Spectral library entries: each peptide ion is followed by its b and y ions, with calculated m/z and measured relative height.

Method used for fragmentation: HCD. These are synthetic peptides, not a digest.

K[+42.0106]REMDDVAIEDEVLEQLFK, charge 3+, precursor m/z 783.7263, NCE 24
147.113   0.28 y1; 294.181   0.31 y2; 407.265   0.08 y3;
409.179   0.05 b6^2; 458.713   0.30 b7^2; 494.232   0.49 b8^2;
535.324   0.22 y4; 550.774   0.20 b9^2; 615.295   0.08 b10^2;
664.366   0.42 y5; 672.809   0.18 b11^2; 737.330   0.53 b12^2;
777.451   0.79 y6; 786.864   0.08 b13^2; 817.351   0.10 b6;
876.519   0.34 y7; 907.927   0.09 b15^2; 916.419   0.36 b7;
971.957   0.07 b16^2; 987.456   1.00 b8; 1005.562   0.20 y8;
1028.499   0.08 b17^2; 1100.541   0.28 b9; 1120.589   0.45 y9;
1249.631   0.44 y10

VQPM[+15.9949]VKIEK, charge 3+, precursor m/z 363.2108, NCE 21
147.113   0.03 y1; 228.134   0.12 b2; 430.749   1.00 y7^2;
494.778   0.01 y8^2; 517.334   0.01 y4; 616.403   0.02 y5;
763.438   0.02 y6

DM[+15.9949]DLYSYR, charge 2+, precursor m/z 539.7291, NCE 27
175.119   0.08 y1; 263.070   0.34 b2; 338.182   0.08 y2;
378.097   0.54 b3; 425.214   0.42 y3; 482.216   0.04 y7^2;
491.181   0.11 b4; 588.278   0.91 y4; 654.244   0.02 b5;
701.362   0.37 y5; 816.389   1.00 y6

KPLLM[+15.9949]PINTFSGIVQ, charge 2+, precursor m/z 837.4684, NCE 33
147.076   1.00 y1; 226.155   0.03 b2; 246.145   0.80 y2;
339.239   0.04 b3; 452.323   0.06 b4; 462.273   0.03 b8^2;
503.282   0.02 y5; 512.797   0.06 b9^2; 586.331   0.06 b10^2;
599.359   0.18 b5; 629.847   0.04 b11^2; 650.351   0.03 y6;
658.358   0.13 b12^2; 714.900   0.06 b13^2; 809.495   0.07 b7;
923.538   0.06 b8; 1024.586   0.06 b9; 1075.578   0.02 y10;
1171.654   0.07 b10; 1258.686   0.03 b11; 1315.708   0.15 b12;
1428.792   0.07 b13

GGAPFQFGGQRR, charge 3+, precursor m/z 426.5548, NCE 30
115.050   0.05 b2; 175.119   0.08 y1; 186.087   0.06 b3;
287.164   0.02 y5^2; 360.699   0.08 y6^2; 424.728   0.33 y7^2;
498.262   0.73 y8^2; 546.789   1.00 y9^2; 573.322   0.02 y5;
582.307   0.06 y10^2; 720.390   0.02 y6; 848.449   0.01 y7

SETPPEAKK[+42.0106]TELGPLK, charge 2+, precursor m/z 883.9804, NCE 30
147.113   0.04 y1; 217.082   0.14 b2; 318.130   0.07 b3;
357.250   0.06 y3; 414.271   0.10 y4; 527.355   0.06 y5;
628.366   0.01 y11^2; 656.398   0.02 y6; 676.893   0.12 y12^2;
712.315   0.02 b7; 725.419   1.00 y13^2; 757.445   0.04 y7;
775.943   0.14 y14^2; 927.551   0.05 y8; 1010.515   0.01 b9;
1055.646   0.05 y9; 1126.683   0.05 y10; 1240.606   0.01 b11;
1255.726   0.02 y11; 1352.778   0.13 y12; 1449.831   0.08 y13